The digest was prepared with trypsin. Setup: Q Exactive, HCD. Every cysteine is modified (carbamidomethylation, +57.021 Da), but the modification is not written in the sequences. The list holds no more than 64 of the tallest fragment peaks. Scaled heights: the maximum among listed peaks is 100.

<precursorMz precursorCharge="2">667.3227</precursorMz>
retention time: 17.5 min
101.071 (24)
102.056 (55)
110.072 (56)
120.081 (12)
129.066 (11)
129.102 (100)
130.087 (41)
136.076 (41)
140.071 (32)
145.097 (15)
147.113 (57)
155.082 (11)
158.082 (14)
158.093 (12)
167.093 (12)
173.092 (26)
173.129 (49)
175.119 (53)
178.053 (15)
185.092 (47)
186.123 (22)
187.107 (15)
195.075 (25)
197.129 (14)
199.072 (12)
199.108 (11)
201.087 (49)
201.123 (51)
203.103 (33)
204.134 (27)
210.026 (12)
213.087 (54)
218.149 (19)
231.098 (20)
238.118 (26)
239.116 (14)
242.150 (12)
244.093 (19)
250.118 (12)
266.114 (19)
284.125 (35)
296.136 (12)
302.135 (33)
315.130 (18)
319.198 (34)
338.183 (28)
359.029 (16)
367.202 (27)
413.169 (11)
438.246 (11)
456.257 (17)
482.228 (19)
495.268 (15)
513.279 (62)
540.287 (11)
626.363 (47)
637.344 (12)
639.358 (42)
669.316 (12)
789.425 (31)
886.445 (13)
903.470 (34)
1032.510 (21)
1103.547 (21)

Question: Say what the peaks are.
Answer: 102.056: a1, 110.072: immonium H, 129.102: y1-18, 130.087: y1-17, 136.076: immonium Y, 145.097: TA-28 internal, 147.113: y1, 155.082: TA-18 internal, 173.092: TA internal, 201.087: AE internal, 201.123: y2-17, 203.103: a2, 213.087: b2-18, 218.149: y2, 231.098: b2, 244.093: EN internal, 284.125: b3-18, 296.136: GHT internal, 302.135: b3, 315.130: AEN internal, 319.198: y3, 413.169: b4-18, 438.246: y4-18, 456.257: y4, 495.268: y5-18, 513.279: y5, 626.363: y6, 789.425: y7, 886.445: y8-17, 903.470: y8, 1032.510: y9, 1103.547: y10

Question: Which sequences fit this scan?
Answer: ETAENYLGHTAK (prob. 99%)

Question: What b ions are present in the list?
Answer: b2 and b3.